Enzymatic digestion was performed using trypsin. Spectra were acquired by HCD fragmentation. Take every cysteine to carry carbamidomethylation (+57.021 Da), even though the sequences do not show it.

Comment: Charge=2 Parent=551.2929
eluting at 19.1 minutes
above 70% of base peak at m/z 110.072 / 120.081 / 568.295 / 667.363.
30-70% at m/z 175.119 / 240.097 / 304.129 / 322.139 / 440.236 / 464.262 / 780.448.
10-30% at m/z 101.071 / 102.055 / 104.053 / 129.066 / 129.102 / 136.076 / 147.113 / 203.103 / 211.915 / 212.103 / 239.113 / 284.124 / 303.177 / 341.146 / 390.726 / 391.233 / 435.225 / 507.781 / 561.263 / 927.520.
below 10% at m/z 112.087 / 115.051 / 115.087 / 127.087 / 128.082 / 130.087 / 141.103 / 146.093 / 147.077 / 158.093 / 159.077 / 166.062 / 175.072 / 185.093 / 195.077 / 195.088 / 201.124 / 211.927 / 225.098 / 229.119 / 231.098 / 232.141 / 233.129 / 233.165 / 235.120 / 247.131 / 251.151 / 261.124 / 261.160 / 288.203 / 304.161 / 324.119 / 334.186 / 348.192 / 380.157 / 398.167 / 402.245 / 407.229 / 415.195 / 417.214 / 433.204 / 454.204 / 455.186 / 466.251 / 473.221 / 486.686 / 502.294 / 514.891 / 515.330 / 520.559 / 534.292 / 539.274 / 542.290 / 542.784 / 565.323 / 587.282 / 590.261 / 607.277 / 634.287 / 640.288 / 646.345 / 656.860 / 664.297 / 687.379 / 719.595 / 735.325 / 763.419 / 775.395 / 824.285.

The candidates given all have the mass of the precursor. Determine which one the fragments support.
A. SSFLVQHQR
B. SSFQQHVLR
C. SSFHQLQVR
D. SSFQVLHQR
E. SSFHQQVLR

The answer is SSFLVQHQR, option A.

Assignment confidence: 99%
Peak labels:
120.08	immonium F
667.36	y5
110.07	immonium H
568.30	y4
304.13	b3-H2O
780.45	y6
175.12	y1
322.14	b3
440.24	y3
464.26	y7++
435.23	b4
927.52	y7
390.73	y6++
303.18	y2
101.07	immonium Q
507.78	y8++
261.16	internal FL
542.29	precursor-H2O++
542.78	precursor-NH3++
534.29	b5
175.07	b2
147.08	a2
112.09	immonium R-NH3
334.19	y5++
407.23	a4
417.21	b4-H2O
233.17	internal FL-CO
158.09	y1-NH3
348.19	internal SFL
763.42	y6-NH3